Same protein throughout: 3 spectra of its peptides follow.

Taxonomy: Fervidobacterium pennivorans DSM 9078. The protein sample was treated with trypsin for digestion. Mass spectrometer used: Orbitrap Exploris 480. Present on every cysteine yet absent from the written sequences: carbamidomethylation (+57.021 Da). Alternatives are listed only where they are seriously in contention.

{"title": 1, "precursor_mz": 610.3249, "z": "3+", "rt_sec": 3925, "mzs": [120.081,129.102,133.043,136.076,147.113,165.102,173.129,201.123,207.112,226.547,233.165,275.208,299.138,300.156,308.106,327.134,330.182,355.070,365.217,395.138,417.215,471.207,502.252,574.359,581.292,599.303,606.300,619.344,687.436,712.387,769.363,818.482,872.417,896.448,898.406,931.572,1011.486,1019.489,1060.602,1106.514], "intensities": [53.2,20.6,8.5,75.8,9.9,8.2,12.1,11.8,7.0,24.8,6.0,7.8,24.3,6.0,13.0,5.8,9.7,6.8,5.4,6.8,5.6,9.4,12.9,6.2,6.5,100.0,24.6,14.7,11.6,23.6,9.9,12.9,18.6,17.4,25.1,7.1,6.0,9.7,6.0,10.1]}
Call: RYANTYEIMLDAIKK, probability 0.99
Ion assignments: 129.102: y1-H2O | 136.076: Imm-Y | 147.113: y1 | 275.208: y2 | 300.156: internal LDA | 574.359: y5 | 606.300: b5 | 687.436: y6 | 769.363: b6 | 818.482: y7 | 898.406: b7 | 931.572: y8 | 1011.486: b8 | 1060.602: y9
Likely also present: LSFCLPPEEK, 2+, precursor 610.30. Ions: 201.123: b2 | 502.252: y4 | 599.303: y5 | 712.387: y6 | 872.417: y7 | 1019.489: y8 | 1106.514: y9

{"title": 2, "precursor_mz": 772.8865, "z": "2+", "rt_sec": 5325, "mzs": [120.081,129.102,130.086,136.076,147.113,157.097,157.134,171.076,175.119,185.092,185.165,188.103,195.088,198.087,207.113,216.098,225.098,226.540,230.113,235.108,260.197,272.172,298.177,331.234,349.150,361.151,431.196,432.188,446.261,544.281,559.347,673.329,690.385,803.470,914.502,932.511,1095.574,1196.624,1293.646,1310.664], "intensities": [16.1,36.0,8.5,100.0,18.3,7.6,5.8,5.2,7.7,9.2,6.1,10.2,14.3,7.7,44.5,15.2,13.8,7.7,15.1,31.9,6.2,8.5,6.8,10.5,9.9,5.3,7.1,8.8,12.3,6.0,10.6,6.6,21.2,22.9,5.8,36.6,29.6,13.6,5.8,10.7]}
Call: YANTYEIMLDAIK, probability 0.99
Ion assignments: 129.102: y1-H2O | 130.086: y1-NH3 | 136.076: Imm-Y | 147.113: y1 | 188.103: internal NT-CO | 198.087: internal NT-H2O | 207.113: a2 | 216.098: internal NT | 235.108: b2 | 260.197: y2 | 331.234: y3 | 349.150: b3 | 431.196: internal MLDA | 432.188: b4-H2O | 446.261: y4 | 559.347: y5 | 690.385: y6 | 803.470: y7 | 914.502: y8-H2O | 932.511: y8 | 1095.574: y9 | 1196.624: y10 | 1293.646: y11-NH3 | 1310.664: y11

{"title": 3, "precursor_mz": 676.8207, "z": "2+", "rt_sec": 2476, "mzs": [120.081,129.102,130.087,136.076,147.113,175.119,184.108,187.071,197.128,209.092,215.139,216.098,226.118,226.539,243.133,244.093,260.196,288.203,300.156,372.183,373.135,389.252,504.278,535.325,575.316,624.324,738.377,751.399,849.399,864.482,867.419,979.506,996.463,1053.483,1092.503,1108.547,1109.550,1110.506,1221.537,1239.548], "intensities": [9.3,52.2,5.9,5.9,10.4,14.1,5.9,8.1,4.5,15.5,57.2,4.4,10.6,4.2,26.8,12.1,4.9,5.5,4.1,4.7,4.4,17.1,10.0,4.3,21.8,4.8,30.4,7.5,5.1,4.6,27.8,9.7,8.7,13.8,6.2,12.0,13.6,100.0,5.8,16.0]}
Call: LEGGEEYADTIR, probability 0.99
Ion assignments: 136.076: Imm-Y | 175.119: y1 | 187.071: internal EG | 215.139: a2 | 243.133: b2 | 244.093: internal EGG | 288.203: y2 | 300.156: b3 | 373.135: internal EGGE | 389.252: y3 | 504.278: y4 | 575.316: y5 | 738.377: y6 | 867.419: y7 | 996.463: y8 | 1053.483: y9 | 1092.503: y10-H2O | 1110.506: y10 | 1221.537: y11-H2O | 1239.548: y11

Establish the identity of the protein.
3-methyl-2-oxobutanoate hydroxymethyltransferase (panB, H9UEL1).

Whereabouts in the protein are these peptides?
LEGGEEYADTIR (113-124), RYANTYEIMLDAIKK (231-245), YANTYEIMLDAIK (232-244).

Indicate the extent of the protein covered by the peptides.
The sequence coverage is 27 of 263 residues, equal to 10%.